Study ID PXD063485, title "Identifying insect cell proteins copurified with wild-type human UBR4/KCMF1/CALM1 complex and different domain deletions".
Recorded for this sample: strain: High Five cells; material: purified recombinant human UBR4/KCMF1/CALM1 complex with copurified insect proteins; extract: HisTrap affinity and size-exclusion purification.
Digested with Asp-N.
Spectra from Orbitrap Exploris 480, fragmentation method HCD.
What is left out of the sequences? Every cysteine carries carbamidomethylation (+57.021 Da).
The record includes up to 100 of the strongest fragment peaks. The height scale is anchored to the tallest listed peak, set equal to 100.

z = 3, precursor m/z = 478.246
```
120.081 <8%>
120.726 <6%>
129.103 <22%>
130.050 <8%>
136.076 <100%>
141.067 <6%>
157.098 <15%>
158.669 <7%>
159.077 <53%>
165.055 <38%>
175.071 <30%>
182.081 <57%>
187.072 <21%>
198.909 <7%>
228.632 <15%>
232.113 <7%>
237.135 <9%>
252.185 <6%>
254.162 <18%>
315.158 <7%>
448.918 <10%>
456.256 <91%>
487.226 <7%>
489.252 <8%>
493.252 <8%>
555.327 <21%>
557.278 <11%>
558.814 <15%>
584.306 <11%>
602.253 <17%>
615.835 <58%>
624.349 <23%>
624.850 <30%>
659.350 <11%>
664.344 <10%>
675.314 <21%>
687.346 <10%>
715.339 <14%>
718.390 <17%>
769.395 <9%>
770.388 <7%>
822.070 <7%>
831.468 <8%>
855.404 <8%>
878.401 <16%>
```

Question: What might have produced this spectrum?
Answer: DSNERIYVPRPS (confidence 0.99)

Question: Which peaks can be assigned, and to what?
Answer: 136.076 = imm(Y); 175.071 = a2; 228.632 = y4++; 254.162 = int(PR); 456.256 = y4; 487.226 = int(SNER); 555.327 = y5; 558.814 = y9++; 602.253 = b5; 615.835 = y10++; 659.350 = y11++; 664.344 = b11++; 687.346 = a6; 715.339 = b6; 718.390 = y6; 831.468 = y7; 878.401 = b7

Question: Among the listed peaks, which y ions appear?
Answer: y4, y5, y6, y7, y9, y10 and y11.

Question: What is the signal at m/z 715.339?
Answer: The signal at m/z 715.339 corresponds to b6, namely the first 6 residues (DSNERI), charge 1+.

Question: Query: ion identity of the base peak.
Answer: The annotation at m/z 136.076 is imm(Y), which stands for the immonium ion of tyrosine.

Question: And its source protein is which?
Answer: Kinesin-like protein KIF20B isoform X1 (LOC113499871, A0A7E5W7P1), residues 1441 to 1452.